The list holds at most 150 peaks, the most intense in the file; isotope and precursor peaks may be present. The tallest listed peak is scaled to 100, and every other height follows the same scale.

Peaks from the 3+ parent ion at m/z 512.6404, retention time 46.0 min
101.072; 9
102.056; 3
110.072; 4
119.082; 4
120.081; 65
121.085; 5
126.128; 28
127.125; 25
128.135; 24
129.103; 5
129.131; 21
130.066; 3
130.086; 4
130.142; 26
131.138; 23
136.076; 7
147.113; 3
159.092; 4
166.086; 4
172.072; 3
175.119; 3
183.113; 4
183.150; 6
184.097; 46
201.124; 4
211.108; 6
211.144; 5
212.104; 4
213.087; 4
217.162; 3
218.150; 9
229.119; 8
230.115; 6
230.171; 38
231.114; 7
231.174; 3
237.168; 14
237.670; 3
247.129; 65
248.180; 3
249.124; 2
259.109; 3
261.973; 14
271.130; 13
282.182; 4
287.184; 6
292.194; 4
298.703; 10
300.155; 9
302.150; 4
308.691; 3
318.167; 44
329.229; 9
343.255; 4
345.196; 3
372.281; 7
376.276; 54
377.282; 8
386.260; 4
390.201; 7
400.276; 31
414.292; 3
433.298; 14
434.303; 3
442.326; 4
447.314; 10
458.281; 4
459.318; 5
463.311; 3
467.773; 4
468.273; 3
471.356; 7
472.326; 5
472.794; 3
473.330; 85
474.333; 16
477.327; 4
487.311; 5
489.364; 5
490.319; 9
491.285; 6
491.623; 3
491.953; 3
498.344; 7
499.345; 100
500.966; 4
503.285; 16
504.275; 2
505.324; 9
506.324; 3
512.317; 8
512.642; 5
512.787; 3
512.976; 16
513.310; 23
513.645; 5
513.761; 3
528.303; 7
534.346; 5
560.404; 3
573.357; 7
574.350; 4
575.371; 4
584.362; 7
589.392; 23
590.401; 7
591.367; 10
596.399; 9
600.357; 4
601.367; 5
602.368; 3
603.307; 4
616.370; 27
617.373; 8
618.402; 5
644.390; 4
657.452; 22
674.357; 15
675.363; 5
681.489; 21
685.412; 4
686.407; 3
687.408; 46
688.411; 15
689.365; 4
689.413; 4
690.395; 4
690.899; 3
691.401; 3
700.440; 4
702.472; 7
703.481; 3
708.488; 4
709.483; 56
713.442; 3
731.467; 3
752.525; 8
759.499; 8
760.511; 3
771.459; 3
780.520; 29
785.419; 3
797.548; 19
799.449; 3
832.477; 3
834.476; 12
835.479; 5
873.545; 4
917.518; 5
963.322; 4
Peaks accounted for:
  101.072 imm Q
  120.081 imm F
  121.085 imm F iso1
  126.128 tag reporter
  127.125 tag reporter
  128.135 tag reporter
  129.131 tag reporter
  130.142 tag reporter
  131.138 tag reporter
  230.171 intact tag
  231.174 intact tag iso1
  237.168 y2^2
  237.670 y2^2 iso1
  376.276 y1
  377.282 y1 iso1
  390.201 b1
  473.330 y2
  474.333 y2 iso1
  503.285 b2
  512.642 p^3
  584.362 y3-NH3
  616.370 b3
  617.373 b3 iso1
  685.412 y4-NH3
  687.408 b4
  688.411 b4 iso1
  689.413 b4 iso2
  832.477 y5-NH3
  834.476 b5
  835.479 b5 iso1
  917.518 b6-H2O
Proposed sequence: [TMT6plex]-C[Carbamidomethyl]LLAFTQPK[TMT6plex]
How sure: 0.99
Precursor mass error: +3.0 ppm
Bond coverage: 7 of 8
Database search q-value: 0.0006
Neutral mass: 1534.899 Da
Stretches of unproven order: T6-Q7

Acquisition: Organism: Rattus norvegicus. Conditions of this sample: material: adenohypophysis; multiplexed conditions: negative control and GnRH (gonadorelin) treated. Enzyme used for proteolysis: trypsin. Data were collected with HCD fragmentation on Q Exactive HF.